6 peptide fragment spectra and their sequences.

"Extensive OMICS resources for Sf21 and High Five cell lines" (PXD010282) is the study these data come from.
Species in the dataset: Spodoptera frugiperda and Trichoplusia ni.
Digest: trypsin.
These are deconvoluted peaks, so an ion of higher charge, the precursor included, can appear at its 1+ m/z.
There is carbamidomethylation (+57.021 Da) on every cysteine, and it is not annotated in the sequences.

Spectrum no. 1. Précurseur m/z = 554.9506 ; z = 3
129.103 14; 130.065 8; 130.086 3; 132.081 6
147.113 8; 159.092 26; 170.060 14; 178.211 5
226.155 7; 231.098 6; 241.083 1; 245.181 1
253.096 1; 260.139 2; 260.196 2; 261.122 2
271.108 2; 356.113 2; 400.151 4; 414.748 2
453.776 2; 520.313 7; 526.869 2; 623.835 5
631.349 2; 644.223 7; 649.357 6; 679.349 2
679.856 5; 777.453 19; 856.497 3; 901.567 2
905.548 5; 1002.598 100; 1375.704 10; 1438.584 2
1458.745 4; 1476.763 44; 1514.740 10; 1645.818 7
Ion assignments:
147.113 → y1 +K
260.196 → y2 +L
520.313 → y4 +PY
649.357 → y5 +E
777.453 → y6 +K
905.548 → y7 +K
1002.598 → y8 +P
623.835 → y10++ +ED
1375.704 → y11 +E
1476.763 → y12 +T
129.103 → y1-H2O
130.086 → y1-NH3
631.349 → y5-H2O
679.349 → y11-H2O++
1458.745 → y12-H2O
260.139 → a2
226.155 → int(PK)
231.098 → int(TE)
261.122 → int(PY)
159.092 → imm. W
ID: WTEEDPKKEPYLK
Certainty: firm
Mods: none
Theoretical neutral mass: 1661.8301 Da
Matched intensity: 76%
Cleavages seen: 10 of 12
Neutral mass: 1661.830 Da
Order not shown by the fragments: E4-D5, P10-Y11

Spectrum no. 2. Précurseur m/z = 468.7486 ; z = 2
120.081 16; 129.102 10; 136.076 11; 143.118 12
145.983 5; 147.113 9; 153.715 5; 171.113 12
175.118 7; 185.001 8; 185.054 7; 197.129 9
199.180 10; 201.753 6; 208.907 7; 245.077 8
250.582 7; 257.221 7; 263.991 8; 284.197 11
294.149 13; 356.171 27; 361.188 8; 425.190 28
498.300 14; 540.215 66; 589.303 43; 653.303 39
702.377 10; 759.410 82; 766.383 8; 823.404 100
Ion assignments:
147.113 → y1 +K
294.149 → y2 +M[Oxidation]
425.190 → y3 +M
540.215 → y4 +D
653.303 → y5 +I
766.383 → y6 +L
823.404 → y7 +G
171.113 → b2 +LG
284.197 → b3 +L
129.102 → y1-H2O
361.188 → y3-CH4SO
589.303 → y5-CH4SO
759.410 → y7-CH4SO
143.118 → a2
ID: LGLIDMM[Oxidation]K
Certainty: good
Mods: oxidation on M7
Theoretical neutral mass: 935.4820 Da
Matched intensity: 72%
Cleavages seen: 7 of 7
Neutral mass: 935.483 Da
Order not shown by the fragments: none

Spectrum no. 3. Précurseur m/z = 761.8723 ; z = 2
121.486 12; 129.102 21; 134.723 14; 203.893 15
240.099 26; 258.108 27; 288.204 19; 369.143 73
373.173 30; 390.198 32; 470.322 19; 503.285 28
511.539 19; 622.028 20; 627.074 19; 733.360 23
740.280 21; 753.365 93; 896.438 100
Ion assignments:
390.198 → y3 +NEK
503.285 → y4 +I
733.360 → y6 +ET
896.438 → y7 +Y
258.108 → b2 +QE
129.102 → y1-H2O
373.173 → y3-NH3
240.099 → b2-H2O
369.143 → b3-NH3
753.365 → prec-NH3++
ID: QEQQLYETINEK
Certainty: good
Mods: none
Theoretical neutral mass: 1521.7311 Da
Matched intensity: 74%
Cleavages seen: 5 of 11
Neutral mass: 1521.730 Da
Order not shown by the fragments: Q1-E2, Q3-L5, E7-T8, N10-K12

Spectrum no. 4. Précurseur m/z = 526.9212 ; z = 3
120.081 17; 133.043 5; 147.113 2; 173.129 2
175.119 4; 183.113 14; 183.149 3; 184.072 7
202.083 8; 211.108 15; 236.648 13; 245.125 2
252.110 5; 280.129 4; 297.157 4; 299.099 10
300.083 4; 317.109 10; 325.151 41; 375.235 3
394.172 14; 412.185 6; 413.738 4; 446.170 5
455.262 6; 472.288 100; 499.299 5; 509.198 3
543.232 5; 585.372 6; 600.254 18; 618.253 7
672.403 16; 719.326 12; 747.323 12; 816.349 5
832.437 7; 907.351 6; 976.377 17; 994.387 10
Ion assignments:
175.119 → y1 +R
375.235 → y3 +LS
472.288 → y4 +P
236.648 → y4++
585.372 → y5 +I
672.403 → y6 +S
832.437 → y7 +C
252.110 → b2 +NH
543.232 → b4 +YQ
600.254 → b5 +G
747.323 → b6 +F
907.351 → b7 +C
994.387 → b8 +S
245.125 → y2-NH3
455.262 → y4-NH3
976.377 → b8-H2O
719.326 → a6
120.081 → imm. F
133.043 → imm. C(cam)
ID: NHYQGFCSIPLSR
Certainty: firm
Mods: only the fixed ones
Theoretical neutral mass: 1577.7409 Da
Matched intensity: 60%
Cleavages seen: 9 of 12
Neutral mass: 1577.742 Da
Order not shown by the fragments: N1-H2, Y3-Q4, L11-S12

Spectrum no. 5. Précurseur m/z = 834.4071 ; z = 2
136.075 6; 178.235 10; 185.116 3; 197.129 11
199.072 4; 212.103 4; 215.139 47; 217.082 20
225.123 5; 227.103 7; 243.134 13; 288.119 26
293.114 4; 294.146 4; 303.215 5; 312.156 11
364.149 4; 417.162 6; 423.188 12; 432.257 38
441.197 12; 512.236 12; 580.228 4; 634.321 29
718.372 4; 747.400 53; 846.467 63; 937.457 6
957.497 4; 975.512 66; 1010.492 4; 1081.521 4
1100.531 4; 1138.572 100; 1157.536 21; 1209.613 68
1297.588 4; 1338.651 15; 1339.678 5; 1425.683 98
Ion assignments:
303.215 → y2 +RK
432.257 → y3 +E
634.321 → y5 +SD
747.400 → y6 +L
846.467 → y7 +V
975.512 → y8 +E
1138.572 → y9 +Y
1209.613 → y10 +A
1338.651 → y11 +E
1425.683 → y12 +S
243.134 → b2 +EI
957.497 → y8-H2O
225.123 → b2-H2O
312.156 → b3-H2O
441.197 → b4-H2O
512.236 → b5-H2O
215.139 → a2
199.072 → int(SE-H2O)
217.082 → int(SE)
288.119 → int(SEA)
293.114 → int(YE)
364.149 → int(EAY)
136.075 → imm. Y
ID: EISEAYEVLSDERK
Certainty: firm
Mods: none
Theoretical neutral mass: 1666.8050 Da
Matched intensity: 86%
Cleavages seen: 10 of 13
Neutral mass: 1666.800 Da
Order not shown by the fragments: E1-I2, S10-D11, R13-K14

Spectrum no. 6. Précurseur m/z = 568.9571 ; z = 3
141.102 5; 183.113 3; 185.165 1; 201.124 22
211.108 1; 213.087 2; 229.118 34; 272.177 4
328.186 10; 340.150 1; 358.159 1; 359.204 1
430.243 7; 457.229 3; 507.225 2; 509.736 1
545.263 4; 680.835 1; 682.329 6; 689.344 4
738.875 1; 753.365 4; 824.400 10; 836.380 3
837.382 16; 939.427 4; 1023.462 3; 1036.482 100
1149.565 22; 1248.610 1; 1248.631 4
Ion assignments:
359.204 → y3 +PSR
430.243 → y4 +A
545.263 → y5 +D
682.329 → y6 +H
753.365 → y7 +A
824.400 → y8 +A
939.427 → y9 +D
1036.482 → y10 +P
1149.565 → y11 +L
1248.631 → y12 +V
689.344 → y13++ +E
738.875 → y14++ +V
229.118 → b2 +VE
328.186 → b3 +V
457.229 → b4 +E
509.736 → y10-H2O++
680.835 → y13-NH3++
211.108 → b2-H2O
201.124 → a2
213.087 → int(PD)
340.150 → int(EVE-H2O)
358.159 → int(EVE)
ID: VEVEVLPDAAHDAPSR
Certainty: firm
Mods: none
Theoretical neutral mass: 1703.8479 Da
Matched intensity: 86%
Cleavages seen: 12 of 15
Neutral mass: 1703.849 Da
Order not shown by the fragments: V1-E2, P14-R16